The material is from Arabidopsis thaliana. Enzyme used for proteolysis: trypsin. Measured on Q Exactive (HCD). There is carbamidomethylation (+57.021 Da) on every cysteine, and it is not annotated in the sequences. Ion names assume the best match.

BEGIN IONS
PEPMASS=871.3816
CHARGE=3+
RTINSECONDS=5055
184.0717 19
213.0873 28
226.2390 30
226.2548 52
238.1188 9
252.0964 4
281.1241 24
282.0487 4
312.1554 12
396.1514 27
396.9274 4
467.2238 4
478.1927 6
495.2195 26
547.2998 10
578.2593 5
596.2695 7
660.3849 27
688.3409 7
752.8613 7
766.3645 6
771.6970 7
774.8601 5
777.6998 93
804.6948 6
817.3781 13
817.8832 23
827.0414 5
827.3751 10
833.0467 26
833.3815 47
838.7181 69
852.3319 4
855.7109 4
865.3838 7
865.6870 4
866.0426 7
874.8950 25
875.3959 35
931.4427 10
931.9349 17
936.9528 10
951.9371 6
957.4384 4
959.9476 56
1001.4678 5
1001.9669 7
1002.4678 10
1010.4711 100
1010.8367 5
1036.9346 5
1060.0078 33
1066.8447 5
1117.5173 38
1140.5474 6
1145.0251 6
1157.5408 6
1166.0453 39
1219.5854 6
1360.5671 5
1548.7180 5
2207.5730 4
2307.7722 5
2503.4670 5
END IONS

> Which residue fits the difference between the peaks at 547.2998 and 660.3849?
The spacing comes out at 113.0851. That corresponds to leucine or isoleucine (L/I), residue mass 113.0841.

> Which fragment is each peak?
- 547.30: y4
- 660.38: y5
- 688.34: y12 2+
- 752.86: y13 2+
- 817.38: y14 2+
- 874.90: y15 2+
- 931.44: y16 2+
- 959.95: y17 2+
- 1010.47: y18 2+
- 1060.01: y19 2+
- 1117.52: y20 2+
- 1166.05: y21 2+
- 777.70: y21 3+
- 282.05: b2
- 1001.47: y18-H2O 2+
- 1001.97: y18-NH3 2+
- 1157.54: y21-NH3 2+
- 184.07: b2-H3PO4
- 281.12: b3-H3PO4
- 396.15: b4-H3PO4
- 495.22: b5-H3PO4
- 596.27: b6-H3PO4
- 838.72: precursor-H3PO4 3+
- 865.38: precursor-H2O 3+
- 213.09: internal PD
- 312.16: internal PDV
- 817.88: y14 2+ 13C
- 875.40: y15 2+ 13C
- 1002.47: y18-NH3 2+ 13C

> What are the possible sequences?
S[+79.9663]NPDVTGLDEEGRGESNDLPQFR, 99%